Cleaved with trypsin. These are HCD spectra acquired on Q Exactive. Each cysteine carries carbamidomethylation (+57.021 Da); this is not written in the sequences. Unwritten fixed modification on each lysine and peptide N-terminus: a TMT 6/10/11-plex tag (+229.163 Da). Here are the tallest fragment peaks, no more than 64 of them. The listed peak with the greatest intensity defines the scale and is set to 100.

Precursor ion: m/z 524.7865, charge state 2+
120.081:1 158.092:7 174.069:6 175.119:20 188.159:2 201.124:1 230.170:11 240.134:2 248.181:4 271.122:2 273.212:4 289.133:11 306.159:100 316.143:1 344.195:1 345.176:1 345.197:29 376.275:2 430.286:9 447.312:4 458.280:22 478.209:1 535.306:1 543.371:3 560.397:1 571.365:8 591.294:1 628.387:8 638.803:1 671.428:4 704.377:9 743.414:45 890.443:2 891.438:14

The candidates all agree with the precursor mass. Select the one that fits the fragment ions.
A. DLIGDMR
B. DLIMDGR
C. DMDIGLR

The peptide is DLIGDMR (A). Compare the matched b and y ions: 10 for A, 7 for B and 3 for C.

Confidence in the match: 99%
What each peak is:
y1-17: 158.092
y1: 175.119
cleaved tag: 230.170
y2-17: 289.133
y2: 306.159
b1: 345.197
a2: 430.286
b2: 458.280
y4: 478.209
a3: 543.371
b3: 571.365
y5: 591.294
b4: 628.387
y6: 704.377
b5: 743.414